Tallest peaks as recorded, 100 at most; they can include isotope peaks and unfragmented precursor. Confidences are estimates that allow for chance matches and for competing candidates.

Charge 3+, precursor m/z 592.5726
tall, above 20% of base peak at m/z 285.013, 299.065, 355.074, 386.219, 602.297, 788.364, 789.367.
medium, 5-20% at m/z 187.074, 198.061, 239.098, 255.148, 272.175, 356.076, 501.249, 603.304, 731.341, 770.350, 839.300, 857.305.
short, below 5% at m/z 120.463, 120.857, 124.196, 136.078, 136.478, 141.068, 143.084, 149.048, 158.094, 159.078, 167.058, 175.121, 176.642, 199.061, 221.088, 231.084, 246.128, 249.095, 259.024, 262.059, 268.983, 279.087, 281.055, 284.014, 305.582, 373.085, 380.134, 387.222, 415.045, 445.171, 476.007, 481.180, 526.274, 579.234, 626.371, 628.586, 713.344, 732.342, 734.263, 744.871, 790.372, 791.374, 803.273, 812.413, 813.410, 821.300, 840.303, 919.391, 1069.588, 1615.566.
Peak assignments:
175.12: y1 +R
272.18: y2 +P
386.22: y3 +N
501.25: y4 +D
602.30: y5 +T
731.34: y6 +E
788.36: y7 +G
279.09: b2 +MM(ox)
380.13: b3 +T
481.18: b4 +T
857.31: b8
158.09: y1-NH3
255.15: y2-NH3
770.35: y7-H2O
839.30: b8-H2O
159.08: internal GE-CO
187.07: internal GE
231.08: internal M(ox)T-H2O
249.10: internal M(ox)T
387.22: y3 isotope
603.30: y5 isotope
732.34: y6 isotope
789.37: y7 isotope
790.37: y7 2nd isotope
791.37: y7 3rd isotope
840.30: b8-H2O isotope
What it could be:
- MM(ox)TTSSDSMGETDNPR	0.70
- M(ox)MTTSSDSMGETDNPR	0.30
Localization is not certain.
Protein's organism: Homo sapiens | Precursor neutral mass: 1774.696 Da

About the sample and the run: The biological source of the sample is Homo sapiens. Fragmentation: HCD.